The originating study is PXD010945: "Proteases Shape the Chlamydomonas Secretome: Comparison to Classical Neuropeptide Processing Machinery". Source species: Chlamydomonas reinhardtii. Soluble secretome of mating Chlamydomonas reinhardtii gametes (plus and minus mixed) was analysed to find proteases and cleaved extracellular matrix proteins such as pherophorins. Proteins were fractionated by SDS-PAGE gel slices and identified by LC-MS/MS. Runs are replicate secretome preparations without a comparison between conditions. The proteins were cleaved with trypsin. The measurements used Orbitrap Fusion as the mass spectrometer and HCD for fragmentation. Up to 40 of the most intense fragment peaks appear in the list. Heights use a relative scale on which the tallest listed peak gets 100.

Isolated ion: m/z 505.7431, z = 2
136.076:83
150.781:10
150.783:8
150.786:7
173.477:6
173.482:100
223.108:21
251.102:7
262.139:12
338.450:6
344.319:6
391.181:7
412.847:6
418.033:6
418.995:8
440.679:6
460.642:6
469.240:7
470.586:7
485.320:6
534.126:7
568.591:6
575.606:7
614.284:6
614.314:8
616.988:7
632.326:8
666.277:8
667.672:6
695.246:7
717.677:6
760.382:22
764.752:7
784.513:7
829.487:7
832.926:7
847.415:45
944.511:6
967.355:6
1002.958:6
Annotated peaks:
y2 +DK	262.139
y3 +E	391.181
y5 +QL	632.326
y6 +Q	760.382
y7 +S	847.415
b2 +YS	251.102
y5-H2O	614.314
a2	223.108
Imm-Y	136.076
Best match: YSQQLEDK (confident, 99%)
PTMs: none
Molecular formula: C43H67N11O17
Calculated monoisotopic mass: 1009.4716 Da
Bonds covered: 5 of 7
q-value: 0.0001
Protein's organism: Chlamydomonas reinhardtii
Observed mass: 1009.472 Da
Residues whose order the peaks leave open: Q4-L5, D7-K8